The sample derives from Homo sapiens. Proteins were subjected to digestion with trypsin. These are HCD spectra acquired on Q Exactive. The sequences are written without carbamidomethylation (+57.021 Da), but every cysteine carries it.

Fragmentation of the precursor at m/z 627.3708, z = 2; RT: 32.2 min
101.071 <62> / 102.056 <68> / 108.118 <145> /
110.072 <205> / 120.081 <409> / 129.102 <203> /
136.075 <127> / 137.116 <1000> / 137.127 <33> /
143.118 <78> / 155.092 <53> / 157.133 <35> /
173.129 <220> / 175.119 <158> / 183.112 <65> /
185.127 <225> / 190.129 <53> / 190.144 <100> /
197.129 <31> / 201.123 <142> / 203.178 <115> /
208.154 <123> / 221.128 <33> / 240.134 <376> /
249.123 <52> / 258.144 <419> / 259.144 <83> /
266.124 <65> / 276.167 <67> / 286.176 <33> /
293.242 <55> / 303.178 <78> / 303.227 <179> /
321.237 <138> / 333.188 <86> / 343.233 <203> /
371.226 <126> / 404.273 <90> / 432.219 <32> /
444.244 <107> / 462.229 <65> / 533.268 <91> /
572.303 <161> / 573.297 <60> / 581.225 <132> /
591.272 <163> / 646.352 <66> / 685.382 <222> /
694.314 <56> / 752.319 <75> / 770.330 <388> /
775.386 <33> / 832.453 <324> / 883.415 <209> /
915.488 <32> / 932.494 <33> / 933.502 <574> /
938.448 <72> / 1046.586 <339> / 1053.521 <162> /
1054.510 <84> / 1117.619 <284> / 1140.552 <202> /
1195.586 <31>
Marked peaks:
m/z 933.502: y8
m/z 120.081: Imm-F
m/z 1046.586: y9
m/z 832.453: y7
m/z 1117.619: y10
m/z 185.127: y1
m/z 685.382: y6
m/z 303.227: b3-H2O
m/z 572.303: y5
m/z 321.237: b3
m/z 208.154: b2
m/z 444.244: y4
m/z 190.144: b2-H2O
m/z 404.273: b4-H2O
m/z 101.071: Imm-Q
m/z 293.242: a3
m/z 286.176: y2
m/z 915.488: y8-H2O
Possible peptides:
1. K[+8.0142]AITFLQSATR[+10.0083] 99%
Elemental formula: C43[13C]12H94N10[15N]6O16
Theoretical neutral mass: 1252.7258 Da
Bonds covered: 9 of 10
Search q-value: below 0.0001
Residues whose order the peaks leave open: S8-A9